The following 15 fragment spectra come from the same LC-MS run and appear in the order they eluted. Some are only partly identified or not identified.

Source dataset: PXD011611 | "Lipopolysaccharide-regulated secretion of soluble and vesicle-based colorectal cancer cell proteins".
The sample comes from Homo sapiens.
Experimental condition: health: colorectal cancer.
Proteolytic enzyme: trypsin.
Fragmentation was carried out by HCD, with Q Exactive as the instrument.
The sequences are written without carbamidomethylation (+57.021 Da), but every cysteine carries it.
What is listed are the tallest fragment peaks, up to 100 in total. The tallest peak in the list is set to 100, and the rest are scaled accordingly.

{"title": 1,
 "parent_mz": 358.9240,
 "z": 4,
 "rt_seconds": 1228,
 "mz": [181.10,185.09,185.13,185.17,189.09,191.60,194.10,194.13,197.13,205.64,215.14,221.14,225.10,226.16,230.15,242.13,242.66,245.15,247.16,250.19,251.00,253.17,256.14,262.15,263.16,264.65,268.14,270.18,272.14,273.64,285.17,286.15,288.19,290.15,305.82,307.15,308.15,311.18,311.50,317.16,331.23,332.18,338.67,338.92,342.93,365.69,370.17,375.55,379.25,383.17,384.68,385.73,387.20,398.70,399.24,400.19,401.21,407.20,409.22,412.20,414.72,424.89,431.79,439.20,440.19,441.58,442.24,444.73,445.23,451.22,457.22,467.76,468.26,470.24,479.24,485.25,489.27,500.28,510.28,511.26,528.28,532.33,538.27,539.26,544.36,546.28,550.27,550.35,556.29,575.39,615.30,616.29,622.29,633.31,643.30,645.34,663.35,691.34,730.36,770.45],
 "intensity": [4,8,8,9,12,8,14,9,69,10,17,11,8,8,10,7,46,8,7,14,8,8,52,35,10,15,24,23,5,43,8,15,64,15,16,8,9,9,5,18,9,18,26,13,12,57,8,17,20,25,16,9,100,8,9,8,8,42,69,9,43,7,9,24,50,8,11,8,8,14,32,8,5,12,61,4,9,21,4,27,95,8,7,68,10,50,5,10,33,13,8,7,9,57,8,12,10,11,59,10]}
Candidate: QRN[+0.9840]GVM[+15.9949]PSHFSR (85%) / QR[+0.9840]NGVM[+15.9949]PSHFSR (10%)
Taxon: Homo sapiens
Residues the ladder does not order: Q1-R2, S11-R12
Peaks accounted for for the first candidate: 409.22 (y3) | 539.26 (b5-NH3) | 730.36 (y6) | 633.31 (y5) | 365.69 (y6^2+) | 546.28 (y4) | 440.19 (b4-NH3) | 273.64 (y4^2+) | 407.20 (y7-CH4SO^2+) | 262.15 (y2) | 556.29 (b5) | 457.22 (b4) | 383.17 (b3-NH3) | 439.20 (y7^2+) | 268.14 (b2-NH3) | 317.16 (y5^2+) | 342.93 (p-CH4SO^4+) | 308.15 (y5-H2O^2+) | 400.19 (b3) | 615.30 (y5-H2O) | 285.17 (b2) | 191.60 (b3-H2O^2+) | 616.29 (y5-NH3)

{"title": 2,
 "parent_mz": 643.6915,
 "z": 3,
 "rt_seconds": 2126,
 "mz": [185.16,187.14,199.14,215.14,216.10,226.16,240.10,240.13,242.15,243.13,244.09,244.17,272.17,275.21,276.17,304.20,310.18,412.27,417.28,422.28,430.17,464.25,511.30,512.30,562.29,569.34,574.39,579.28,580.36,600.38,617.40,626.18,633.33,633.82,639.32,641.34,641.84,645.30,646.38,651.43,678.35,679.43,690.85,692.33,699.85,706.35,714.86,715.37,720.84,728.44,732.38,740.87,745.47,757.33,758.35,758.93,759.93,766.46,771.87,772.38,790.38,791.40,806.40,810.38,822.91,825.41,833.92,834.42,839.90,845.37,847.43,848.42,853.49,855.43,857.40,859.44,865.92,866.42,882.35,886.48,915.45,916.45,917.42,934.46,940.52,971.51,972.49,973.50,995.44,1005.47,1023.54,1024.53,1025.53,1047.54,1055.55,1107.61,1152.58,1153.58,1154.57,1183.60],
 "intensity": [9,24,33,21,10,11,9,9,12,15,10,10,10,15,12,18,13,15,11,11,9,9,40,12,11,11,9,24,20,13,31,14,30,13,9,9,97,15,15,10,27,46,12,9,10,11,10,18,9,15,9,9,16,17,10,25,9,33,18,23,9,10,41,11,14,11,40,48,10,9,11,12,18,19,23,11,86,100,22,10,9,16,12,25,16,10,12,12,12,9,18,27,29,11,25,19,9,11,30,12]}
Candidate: AALRPAVSSSDQQ[+0.9840]SLIRK isolated at M+1 (55%)
Peaks accounted for: 679.43 (b7) | 766.46 (b8) | 1055.55 (b11) | 580.36 (b6) | 853.49 (b9) | 940.52 (b10) | 745.47 (y6) | 412.27 (b4) | 728.44 (y6-NH3) | 1183.60 (b12) | 651.43 (a7) | 971.51 (y8-NH3)

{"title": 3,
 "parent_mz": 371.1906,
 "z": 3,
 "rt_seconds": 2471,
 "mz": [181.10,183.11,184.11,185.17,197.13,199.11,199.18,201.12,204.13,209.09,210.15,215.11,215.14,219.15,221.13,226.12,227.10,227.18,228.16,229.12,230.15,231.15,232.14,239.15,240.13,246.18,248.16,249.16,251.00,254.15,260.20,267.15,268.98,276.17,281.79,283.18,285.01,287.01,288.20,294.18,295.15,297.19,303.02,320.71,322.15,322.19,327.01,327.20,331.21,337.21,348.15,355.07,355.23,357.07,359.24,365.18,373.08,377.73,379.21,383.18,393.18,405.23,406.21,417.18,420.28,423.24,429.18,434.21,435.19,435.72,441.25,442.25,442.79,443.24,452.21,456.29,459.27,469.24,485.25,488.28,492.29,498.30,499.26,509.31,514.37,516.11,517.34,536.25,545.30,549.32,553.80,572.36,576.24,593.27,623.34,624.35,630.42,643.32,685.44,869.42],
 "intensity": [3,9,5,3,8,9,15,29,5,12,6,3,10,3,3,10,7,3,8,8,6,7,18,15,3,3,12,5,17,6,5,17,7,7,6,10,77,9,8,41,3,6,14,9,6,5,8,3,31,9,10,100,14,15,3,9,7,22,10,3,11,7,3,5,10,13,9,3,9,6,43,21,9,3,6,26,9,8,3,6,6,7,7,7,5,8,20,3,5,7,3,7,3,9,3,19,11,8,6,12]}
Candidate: NKPEW[+15.9949]FFK (40%)
Peaks accounted for: 441.25 (y3) | 294.18 (y2) | 423.24 (y3-H2O) | 869.42 (y6) | 226.12 (b2-NH3) | 469.24 (b4) | 643.32 (y4) | 499.26 (y7^2+) | 276.17 (y2-H2O) | 452.21 (b4-NH3) | 322.19 (b3-H2O) | 221.13 (y3^2+)

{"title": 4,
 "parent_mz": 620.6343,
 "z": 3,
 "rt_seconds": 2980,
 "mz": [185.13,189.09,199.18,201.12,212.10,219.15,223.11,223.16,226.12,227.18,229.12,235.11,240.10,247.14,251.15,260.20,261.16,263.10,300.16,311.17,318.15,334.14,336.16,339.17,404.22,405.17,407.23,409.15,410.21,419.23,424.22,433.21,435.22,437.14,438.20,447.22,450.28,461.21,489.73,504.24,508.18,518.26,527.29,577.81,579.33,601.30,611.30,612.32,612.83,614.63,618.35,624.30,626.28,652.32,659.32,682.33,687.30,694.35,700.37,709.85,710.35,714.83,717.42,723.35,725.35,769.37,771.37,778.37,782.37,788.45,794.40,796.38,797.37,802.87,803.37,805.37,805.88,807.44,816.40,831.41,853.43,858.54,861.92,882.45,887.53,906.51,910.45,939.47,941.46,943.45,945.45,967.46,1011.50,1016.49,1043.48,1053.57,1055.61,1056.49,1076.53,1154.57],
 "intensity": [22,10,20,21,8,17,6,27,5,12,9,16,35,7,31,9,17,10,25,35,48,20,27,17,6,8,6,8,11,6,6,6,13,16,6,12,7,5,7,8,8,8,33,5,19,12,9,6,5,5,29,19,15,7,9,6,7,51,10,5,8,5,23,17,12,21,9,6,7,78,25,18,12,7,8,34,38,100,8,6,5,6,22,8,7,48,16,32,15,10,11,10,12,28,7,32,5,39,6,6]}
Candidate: HLYT[+27.9949]SGPHGLSSCFLR (60%) / HLYTS[+27.9949]GPHGLSSCFLR (20%)
Peaks accounted for for the first candidate: 805.88 (y14^2+ M+1) | 805.37 (y14^2+) | 939.47 (y8) | 251.15 (b2) | 223.16 (a2) | 861.92 (y15^2+) | 769.37 (y6) | 624.30 (b12-H2O^2+) | 659.32 (y12^2+) | 882.45 (y7) | 687.30 (b6) | 489.73 (b9^2+) | 433.21 (y7-NH3^2+) | 682.33 (y5) | 1076.53 (y9) | 614.63 (p-H2O^3+) | 461.21 (b8^2+) | 714.83 (y13-H2O^2+)

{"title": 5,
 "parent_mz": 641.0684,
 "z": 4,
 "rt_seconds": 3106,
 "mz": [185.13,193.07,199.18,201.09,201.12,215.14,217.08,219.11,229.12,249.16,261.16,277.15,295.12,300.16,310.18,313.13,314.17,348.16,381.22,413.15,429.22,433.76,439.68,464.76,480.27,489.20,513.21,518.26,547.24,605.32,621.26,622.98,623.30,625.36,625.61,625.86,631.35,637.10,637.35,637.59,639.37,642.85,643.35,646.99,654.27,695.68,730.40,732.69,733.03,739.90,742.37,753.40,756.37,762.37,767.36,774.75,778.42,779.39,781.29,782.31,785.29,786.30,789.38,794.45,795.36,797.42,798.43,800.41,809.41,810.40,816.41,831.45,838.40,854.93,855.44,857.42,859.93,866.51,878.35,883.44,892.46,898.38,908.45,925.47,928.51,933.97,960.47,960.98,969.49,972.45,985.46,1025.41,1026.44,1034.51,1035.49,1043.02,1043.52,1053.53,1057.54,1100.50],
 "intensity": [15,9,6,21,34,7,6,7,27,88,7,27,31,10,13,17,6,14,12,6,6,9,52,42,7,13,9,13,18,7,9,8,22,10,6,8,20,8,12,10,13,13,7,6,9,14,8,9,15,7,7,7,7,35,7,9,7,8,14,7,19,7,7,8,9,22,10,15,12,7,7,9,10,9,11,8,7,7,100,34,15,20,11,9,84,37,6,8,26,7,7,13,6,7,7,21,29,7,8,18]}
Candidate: YLAEFATGN[+0.9840]DRKEAAENSLVAYK (95%)
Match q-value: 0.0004
Taxon: Homo sapiens
Residues the ladder does not order: Y1-L2, A3-E4, R11-E16, N17-V20, Y22-K23
Peaks accounted for: 249.16 (a2) | 933.97 (y17^2+) | 762.37 (y21^3+) | 883.44 (y16^2+) | 1043.52 (y19^2+ M+1) | 277.15 (b2) | 969.49 (y18^2+) | 797.42 (y14^2+) | 1043.02 (y19^2+) | 695.68 (y19^3+) | 348.16 (AEF internal) | 310.18 (y2) | 381.22 (y3) | 854.93 (y15^2+) | 622.98 (y17^3+) | 794.45 (y7) | 960.98 (y18-NH3^2+) | 739.90 (y13^2+) | 1034.51 (y19-NH3^2+) | 960.47 (y18-H2O^2+) | 314.17 (LAE internal)

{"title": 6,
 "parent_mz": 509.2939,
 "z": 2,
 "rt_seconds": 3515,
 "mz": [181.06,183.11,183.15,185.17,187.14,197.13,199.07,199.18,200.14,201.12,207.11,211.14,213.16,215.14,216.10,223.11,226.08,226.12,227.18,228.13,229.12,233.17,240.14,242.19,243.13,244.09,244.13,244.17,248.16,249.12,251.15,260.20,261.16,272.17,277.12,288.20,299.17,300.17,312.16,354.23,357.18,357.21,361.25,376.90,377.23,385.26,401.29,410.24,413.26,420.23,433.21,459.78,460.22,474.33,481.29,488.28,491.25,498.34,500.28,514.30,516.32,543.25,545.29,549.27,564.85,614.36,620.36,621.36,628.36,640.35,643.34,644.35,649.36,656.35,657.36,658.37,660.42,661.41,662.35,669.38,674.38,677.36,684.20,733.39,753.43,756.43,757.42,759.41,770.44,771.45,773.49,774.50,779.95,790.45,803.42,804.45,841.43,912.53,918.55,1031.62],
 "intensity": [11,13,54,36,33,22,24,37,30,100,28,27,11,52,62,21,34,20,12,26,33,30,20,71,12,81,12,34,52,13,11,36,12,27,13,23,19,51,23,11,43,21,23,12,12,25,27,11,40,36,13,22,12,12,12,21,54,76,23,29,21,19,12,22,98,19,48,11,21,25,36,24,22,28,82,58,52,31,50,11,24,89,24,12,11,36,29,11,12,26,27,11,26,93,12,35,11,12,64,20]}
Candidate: NEIWLLKT isolated at M+1 (60%)
Peaks accounted for: 657.36 (b5 M+1) | 244.09 (b2) | 216.10 (a2) | 248.16 (y2) | 660.42 (y5) | 357.18 (b3) | 226.08 (b2-H2O) | 656.35 (b5) | 773.49 (y6) | 500.28 (p-NH3^2+) | 361.25 (y3) | 543.25 (b4) | 474.33 (y4)

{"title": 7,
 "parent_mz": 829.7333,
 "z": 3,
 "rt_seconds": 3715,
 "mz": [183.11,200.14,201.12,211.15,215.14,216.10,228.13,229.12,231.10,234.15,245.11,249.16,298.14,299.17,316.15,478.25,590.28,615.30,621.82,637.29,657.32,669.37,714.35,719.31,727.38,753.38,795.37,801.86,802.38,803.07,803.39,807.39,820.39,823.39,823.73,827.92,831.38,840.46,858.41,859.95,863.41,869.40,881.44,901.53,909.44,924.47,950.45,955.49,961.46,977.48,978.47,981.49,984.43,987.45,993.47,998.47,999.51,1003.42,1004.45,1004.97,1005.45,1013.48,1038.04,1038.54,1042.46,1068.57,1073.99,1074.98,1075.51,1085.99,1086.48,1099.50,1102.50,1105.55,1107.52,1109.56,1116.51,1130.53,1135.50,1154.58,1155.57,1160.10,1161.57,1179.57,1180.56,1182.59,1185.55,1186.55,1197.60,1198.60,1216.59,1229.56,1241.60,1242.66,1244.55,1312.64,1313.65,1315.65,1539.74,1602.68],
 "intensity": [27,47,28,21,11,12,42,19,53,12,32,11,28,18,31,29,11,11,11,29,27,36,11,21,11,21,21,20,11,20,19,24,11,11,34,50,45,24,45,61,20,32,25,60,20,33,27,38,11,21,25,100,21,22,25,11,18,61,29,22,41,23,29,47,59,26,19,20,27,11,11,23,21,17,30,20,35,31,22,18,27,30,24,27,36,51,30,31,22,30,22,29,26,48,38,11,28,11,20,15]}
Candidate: QVLGQM[+15.9949]VIDEELLGDGHSYS[+27.9949]PR (20%) / QVLGQM[+15.9949]VIDEELLGDGHS[+27.9949]YSPR (20%)
Peaks accounted for for the first candidate: 1003.42 (y9) | 200.14 (a2) | 858.41 (y15^2+) | 228.13 (b2) | 1116.51 (y10) | 823.73 (p-H2O^3+) | 1130.53 (y20^2+) | 637.29 (y5) | 801.86 (y14^2+) | 1073.99 (y19^2+) | 615.30 (y11^2+)

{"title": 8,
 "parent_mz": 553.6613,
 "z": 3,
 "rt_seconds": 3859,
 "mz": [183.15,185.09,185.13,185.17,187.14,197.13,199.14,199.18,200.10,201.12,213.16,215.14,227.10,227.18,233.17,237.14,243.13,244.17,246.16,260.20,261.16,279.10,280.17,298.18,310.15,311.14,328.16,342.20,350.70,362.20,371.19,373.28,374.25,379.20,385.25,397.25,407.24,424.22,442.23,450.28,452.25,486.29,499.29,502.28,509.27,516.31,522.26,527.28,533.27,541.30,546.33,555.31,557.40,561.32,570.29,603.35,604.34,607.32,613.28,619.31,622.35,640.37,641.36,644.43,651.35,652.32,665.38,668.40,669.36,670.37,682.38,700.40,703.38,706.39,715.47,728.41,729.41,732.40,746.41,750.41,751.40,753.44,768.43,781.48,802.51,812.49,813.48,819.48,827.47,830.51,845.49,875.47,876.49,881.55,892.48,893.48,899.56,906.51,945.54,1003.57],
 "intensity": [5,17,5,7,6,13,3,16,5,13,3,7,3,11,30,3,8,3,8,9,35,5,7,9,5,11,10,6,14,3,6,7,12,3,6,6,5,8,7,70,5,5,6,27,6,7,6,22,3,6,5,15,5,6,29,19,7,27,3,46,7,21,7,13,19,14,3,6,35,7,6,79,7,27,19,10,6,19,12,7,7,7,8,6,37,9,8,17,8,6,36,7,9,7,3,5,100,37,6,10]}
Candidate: FKAQIGTVLPSLIDR isolated at M+1 (80%)
Peaks accounted for: 700.40 (y6) | 845.49 (b8) | 603.35 (y5) | 350.70 (y6^2+) | 746.41 (b7) | 728.41 (b7-H2O) | 813.48 (y7) | 827.47 (b8-H2O) | 516.31 (y4) | 499.29 (y4-NH3) | 729.41 (b7-NH3) | 682.38 (y6-H2O) | 407.24 (y7^2+)

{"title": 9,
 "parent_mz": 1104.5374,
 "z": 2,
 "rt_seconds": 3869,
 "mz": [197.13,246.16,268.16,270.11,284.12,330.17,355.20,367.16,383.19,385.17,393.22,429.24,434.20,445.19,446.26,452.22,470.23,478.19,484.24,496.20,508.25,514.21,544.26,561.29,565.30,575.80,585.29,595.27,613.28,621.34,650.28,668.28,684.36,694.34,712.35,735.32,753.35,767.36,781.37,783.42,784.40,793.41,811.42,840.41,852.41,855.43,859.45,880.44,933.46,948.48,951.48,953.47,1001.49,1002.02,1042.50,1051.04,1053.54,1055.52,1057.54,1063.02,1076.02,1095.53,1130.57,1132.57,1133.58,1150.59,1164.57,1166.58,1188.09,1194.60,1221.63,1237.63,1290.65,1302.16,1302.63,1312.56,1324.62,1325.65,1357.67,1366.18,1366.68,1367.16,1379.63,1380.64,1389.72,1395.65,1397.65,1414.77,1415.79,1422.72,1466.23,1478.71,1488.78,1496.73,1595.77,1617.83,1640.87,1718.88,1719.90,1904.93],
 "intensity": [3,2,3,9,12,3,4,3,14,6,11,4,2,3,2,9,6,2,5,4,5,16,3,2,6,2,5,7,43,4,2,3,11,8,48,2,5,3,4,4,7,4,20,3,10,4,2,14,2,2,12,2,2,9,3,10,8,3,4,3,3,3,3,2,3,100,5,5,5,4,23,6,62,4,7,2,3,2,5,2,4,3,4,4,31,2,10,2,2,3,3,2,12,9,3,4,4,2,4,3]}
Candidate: unidentified

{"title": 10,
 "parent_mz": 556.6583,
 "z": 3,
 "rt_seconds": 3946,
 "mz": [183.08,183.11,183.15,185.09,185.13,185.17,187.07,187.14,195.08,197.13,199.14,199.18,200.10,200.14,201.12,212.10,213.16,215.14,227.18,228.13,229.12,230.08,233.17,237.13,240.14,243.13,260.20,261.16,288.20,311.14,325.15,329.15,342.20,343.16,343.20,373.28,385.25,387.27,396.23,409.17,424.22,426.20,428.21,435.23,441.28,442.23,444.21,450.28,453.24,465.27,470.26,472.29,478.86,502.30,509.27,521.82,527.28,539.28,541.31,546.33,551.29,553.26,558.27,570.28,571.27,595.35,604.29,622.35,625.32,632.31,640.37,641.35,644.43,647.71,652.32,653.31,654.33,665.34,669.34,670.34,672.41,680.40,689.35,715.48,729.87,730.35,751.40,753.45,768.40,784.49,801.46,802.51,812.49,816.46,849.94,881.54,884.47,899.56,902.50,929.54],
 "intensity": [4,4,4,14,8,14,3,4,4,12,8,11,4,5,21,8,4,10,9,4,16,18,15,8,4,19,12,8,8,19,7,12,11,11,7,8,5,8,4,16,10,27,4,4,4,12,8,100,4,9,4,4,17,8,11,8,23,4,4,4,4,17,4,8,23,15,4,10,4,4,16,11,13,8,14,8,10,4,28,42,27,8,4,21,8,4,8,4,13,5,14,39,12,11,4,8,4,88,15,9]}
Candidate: Q[+0.9840]AQIEVVPSASALIIK (65%) / QAQ[+0.9840]IEVVPSASALIIK (30%)
Taxon: Homo sapiens
Peaks accounted for for the first candidate: 450.28 (y9^2+) | 899.56 (y9) | 670.34 (b6) | 802.51 (y8) | 571.27 (b5) | 527.28 (PSASAL internal) | 715.48 (y7) | 311.14 (b3-H2O) | 553.26 (b5-H2O) | 644.43 (y6) | 260.20 (y2) | 442.23 (b4) | 329.15 (b3) | 343.16 (PSAS internal) | 342.20 (IEV internal) | 424.22 (b4-H2O) | 751.40 (b7-H2O) | 881.54 (y9-H2O) | 373.28 (y3) | 653.31 (b6-NH3) | 343.20 (ASAL internal) | 784.49 (y8-H2O) | 187.14 (y3^2+) | 183.08 (b2-H2O) | 441.28 (y9-H2O^2+)

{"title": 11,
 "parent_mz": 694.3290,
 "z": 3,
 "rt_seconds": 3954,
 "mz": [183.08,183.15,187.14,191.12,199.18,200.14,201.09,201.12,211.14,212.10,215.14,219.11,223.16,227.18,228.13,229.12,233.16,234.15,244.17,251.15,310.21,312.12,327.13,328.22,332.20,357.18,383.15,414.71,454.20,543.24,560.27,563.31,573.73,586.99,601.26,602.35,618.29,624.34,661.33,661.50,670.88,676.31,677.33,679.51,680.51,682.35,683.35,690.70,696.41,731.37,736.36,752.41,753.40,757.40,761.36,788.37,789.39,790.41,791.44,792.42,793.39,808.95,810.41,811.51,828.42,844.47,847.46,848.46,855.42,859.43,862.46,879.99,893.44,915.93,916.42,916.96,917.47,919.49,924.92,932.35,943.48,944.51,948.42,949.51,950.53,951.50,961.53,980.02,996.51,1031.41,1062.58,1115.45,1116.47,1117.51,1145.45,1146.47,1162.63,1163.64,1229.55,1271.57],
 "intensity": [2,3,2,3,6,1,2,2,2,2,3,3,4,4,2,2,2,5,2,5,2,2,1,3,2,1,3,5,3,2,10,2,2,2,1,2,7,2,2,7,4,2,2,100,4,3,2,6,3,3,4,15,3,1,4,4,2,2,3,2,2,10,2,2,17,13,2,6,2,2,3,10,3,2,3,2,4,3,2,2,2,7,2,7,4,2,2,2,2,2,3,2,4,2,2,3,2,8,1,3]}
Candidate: HLNE[+14.0157]IDLFHCIDPNDSK (35%) / HLNEID[+14.0157]LFHCIDPNDSK (5%)
Peaks accounted for for the first candidate: 560.27 (y5) | 251.15 (b2) | 234.15 (y2) | 788.37 (y7) | 223.16 (a2) | 736.36 (b6) | 761.36 (b12^2+) | 948.42 (y8) | 543.24 (y9^2+) | 996.51 (b8) | 915.93 (y15^2+)

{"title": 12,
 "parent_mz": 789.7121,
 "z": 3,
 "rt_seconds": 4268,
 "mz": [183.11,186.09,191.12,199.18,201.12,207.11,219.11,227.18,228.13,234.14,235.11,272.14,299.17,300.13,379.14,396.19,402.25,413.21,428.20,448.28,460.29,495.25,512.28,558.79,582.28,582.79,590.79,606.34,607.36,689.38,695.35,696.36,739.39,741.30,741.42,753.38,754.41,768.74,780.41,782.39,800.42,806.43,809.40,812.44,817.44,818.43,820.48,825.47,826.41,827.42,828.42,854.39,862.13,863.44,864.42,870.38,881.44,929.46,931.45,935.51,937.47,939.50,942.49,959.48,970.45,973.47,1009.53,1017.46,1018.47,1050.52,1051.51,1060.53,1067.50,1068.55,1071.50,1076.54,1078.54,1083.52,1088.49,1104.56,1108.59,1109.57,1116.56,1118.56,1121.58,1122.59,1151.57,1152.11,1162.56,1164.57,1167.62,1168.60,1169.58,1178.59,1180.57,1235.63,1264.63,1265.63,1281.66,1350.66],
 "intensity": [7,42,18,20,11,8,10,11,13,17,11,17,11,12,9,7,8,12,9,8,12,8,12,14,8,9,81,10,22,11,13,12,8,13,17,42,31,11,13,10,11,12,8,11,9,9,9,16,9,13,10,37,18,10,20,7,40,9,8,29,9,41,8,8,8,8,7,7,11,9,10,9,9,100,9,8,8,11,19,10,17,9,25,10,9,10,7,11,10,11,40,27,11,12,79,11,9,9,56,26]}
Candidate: AFCSFQIYAVPW[+15.9949]QGTM[+15.9949]TLSK (75%)
Peaks accounted for: 590.79 (y10^2+) | 1180.57 (y10) | 753.38 (y7) | 881.44 (y8) | 854.39 (b7) | 1116.56 (y10-CH4SO) | 864.42 (y8-NH3) | 1088.49 (b9) | 191.12 (a2) | 234.14 (y2) | 558.79 (y10-CH4SO^2+) | 741.30 (b6) | 696.36 (y6) | 689.38 (y7-CH4SO) | 1083.52 (y9) | 1162.56 (y10-H2O) | 863.44 (y8-H2O) | 219.11 (b2) | 379.14 (b3) | 582.79 (y10-NH3^2+ M+1) | 428.20 (PW[+15.9949]Q internal) | 817.44 (y8-CH4SO) | 448.28 (y4) | 582.28 (y10-NH3^2+)

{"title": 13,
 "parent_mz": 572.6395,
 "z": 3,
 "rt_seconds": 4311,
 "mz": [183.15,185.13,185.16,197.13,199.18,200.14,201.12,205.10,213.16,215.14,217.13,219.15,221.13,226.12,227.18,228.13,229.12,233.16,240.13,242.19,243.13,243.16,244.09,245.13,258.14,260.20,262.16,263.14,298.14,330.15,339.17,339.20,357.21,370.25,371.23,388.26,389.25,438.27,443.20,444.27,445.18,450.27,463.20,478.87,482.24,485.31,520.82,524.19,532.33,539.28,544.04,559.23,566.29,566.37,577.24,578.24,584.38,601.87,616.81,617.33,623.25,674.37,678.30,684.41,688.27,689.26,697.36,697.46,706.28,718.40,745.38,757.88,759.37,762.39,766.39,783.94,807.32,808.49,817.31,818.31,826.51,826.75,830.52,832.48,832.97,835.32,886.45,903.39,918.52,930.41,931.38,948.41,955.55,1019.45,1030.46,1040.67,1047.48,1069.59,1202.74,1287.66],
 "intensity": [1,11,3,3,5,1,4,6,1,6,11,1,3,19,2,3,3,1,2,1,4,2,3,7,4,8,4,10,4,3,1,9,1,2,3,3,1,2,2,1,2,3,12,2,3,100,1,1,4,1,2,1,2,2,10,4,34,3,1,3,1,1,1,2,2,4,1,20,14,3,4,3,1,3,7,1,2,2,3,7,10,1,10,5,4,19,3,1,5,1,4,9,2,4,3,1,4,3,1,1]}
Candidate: ALPFW[+31.9898]NEEIVPQIK (90%)
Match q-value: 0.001
Residues the ladder does not order: A1-L2, P3-F4, I13-K14
Peaks accounted for: 485.31 (y4) | 584.38 (y5) | 697.46 (y6) | 226.12 (PQ internal) | 835.32 (PFW[+31.9898]NEE internal) | 706.28 (PFW[+31.9898]NE internal) | 463.20 (PFW[+31.9898] internal) | 217.13 (PF-CO internal) | 185.13 (b2) | 577.24 (PFW[+31.9898]N internal) | 826.51 (y7) | 339.20 (PQI internal) | 260.20 (y2) | 245.13 (PF internal) | 766.39 (y12^2+) | 215.14 (EI-CO internal) | 243.13 (EI internal) | 1019.45 (b8) | 185.16 (IV-CO internal) | 197.13 (VP internal) | 371.23 (y3-NH3) | 1069.59 (y9) | 388.26 (y3) | 244.09 (NE internal) | 757.88 (y12-NH3^2+) | 370.25 (y3-H2O) | 808.49 (y7-H2O) | 955.55 (y8) | 243.16 (y4^2+) | 438.27 (IVPQ internal) | 1287.66 (y10) | 213.16 (IV internal) | 242.19 (y2-H2O)

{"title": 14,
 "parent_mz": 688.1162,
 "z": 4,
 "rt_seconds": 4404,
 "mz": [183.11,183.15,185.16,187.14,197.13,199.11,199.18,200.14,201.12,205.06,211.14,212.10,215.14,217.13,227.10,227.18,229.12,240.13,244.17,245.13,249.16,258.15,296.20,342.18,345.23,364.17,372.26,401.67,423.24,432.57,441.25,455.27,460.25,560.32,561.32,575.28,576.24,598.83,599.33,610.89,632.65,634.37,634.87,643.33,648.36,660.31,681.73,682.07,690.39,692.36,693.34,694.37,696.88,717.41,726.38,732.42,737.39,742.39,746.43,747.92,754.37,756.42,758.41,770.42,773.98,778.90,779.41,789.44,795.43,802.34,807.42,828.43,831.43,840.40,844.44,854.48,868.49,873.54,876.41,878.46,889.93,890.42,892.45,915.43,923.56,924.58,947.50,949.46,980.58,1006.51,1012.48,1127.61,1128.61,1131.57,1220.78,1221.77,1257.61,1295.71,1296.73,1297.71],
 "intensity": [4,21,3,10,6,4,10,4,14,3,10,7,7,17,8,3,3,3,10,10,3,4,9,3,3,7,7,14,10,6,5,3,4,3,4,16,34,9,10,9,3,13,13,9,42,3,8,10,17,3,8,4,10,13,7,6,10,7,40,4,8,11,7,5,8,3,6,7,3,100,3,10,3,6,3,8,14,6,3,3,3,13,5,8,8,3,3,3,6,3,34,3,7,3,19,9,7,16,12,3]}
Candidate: SSKAVVHGILM[+15.9949]GVPVPFPIPEPDGCK isolated at M+2 (90%)
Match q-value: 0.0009
Taxon: Homo sapiens
Residues the ladder does not order: S1-G12, P16-F17, P22-D23, G24-K26
Peaks accounted for: 802.34 (y7) | 648.36 (b13^2+) | 746.43 (b15^2+) | 576.24 (y5) | 1012.48 (y9) | 1295.71 (b13) | 401.67 (y7^2+) | 868.49 (b17^2+) | 696.88 (b14^2+) | 599.33 (b12^2+ M+1) | 598.83 (b12^2+) | 296.20 (VPV internal) | 681.73 (b20^3+) | 915.43 (y8) | 364.17 (y3) | 432.57 (b13^3+) | 561.32 (b11-H2O^2+) | 692.36 (b7-NH3) | 342.18 (PFP internal) | 795.43 (b23^3+) | 455.27 (b5-H2O)

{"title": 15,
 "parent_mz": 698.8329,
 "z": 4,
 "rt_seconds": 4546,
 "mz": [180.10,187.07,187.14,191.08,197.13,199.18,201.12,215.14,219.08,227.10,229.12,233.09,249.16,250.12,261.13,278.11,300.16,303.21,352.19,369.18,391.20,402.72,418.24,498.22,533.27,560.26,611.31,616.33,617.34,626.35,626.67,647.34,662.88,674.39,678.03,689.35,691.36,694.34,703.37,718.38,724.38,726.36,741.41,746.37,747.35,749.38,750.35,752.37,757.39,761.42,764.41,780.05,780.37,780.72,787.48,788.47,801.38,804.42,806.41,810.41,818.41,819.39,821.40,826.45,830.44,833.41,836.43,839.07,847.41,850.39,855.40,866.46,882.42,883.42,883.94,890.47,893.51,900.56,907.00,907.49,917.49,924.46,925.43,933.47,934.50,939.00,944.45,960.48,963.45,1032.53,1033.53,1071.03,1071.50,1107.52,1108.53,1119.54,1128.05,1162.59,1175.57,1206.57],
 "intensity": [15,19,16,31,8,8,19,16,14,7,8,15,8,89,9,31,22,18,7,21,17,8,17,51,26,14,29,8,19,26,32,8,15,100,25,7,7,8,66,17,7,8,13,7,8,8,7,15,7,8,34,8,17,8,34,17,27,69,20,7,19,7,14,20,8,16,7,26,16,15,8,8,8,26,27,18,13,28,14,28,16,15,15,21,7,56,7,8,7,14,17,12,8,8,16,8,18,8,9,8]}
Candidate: NYIM[+15.9949]DFQVGKEFE[+14.0157]EDLTGIDDRK (40%) / NYIM[+15.9949]DFQVGKEFEE[+14.0157]DLTGIDDRK (40%)
Taxon: Homo sapiens
Peaks accounted for for the first candidate: 250.12 (a2) | 804.42 (y7) | 703.37 (y6) | 278.11 (b2) | 801.38 (y20^3+) | 839.07 (y21^3+) | 533.27 (y4) | 303.21 (y2) | 1128.05 (y19^2+) | 391.20 (b3) | 1033.53 (y9 M+1) | 418.24 (y3) | 924.46 (y16-NH3^2+) | 752.37 (y19^3+) | 1032.53 (y9) | 694.34 (p-H2O^4+) | 1119.54 (y19-NH3^2+) | 402.72 (y7^2+) | 726.36 (y12^2+) | 963.45 (b8-CH4SO) | 352.19 (y6^2+)